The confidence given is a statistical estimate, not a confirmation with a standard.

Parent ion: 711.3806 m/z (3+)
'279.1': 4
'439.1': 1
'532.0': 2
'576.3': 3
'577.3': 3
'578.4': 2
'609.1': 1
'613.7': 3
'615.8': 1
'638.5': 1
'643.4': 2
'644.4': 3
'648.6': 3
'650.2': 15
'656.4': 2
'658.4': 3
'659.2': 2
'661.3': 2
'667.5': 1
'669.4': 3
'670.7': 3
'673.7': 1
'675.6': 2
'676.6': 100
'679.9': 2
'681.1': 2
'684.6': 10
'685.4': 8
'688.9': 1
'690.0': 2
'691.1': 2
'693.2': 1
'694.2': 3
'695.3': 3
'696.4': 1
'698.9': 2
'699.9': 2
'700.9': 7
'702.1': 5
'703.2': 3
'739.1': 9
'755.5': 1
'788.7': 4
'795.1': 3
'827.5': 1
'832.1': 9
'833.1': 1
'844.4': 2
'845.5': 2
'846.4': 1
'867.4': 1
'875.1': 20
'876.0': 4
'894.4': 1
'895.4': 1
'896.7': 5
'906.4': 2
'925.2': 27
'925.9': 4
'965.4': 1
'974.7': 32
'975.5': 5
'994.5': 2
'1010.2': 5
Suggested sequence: LAVGESVAETLRPIQEEYK, near certain, 99%
Formula: C94H154N24O32
Precursor mass error: +1.8 ppm
Share of listed intensity explained: 30%
Bonds covered: 8 of 18
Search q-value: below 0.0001
From protein: Tryptophan--tRNA ligase (trpS, A0AAC9W2Z0)
Position in protein: 276-294
Protein's organism: Eubacterium limosum
Neutral mass: 2131.120 Da
Fragment matches: 906.4 (y_7); 739.1 (y_12^2); 788.7 (y_13^2); 832.1 (y_14^2); 896.7 (y_15^2); 925.2 (y_16^2); 974.7 (y_17^2); 650.2 (y_17^3); 1010.2 (y_18^2)

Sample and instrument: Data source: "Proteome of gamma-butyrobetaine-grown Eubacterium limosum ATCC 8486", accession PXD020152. The material is from Eubacterium limosum. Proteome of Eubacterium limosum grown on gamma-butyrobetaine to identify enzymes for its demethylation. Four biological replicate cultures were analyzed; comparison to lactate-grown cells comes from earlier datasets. Recorded for this sample: strain: ATCC 8486; genome: CP019962.1; material: cells; treatment: gamma-butyrobetaine as growth substrate; dose: 50 mM; medium: defined anaerobic low salt medium. Cleavage enzyme: trypsin. The instrument in this experiment was Orbitrap Fusion. MS2 resolution: low (0.5 m/z tolerance).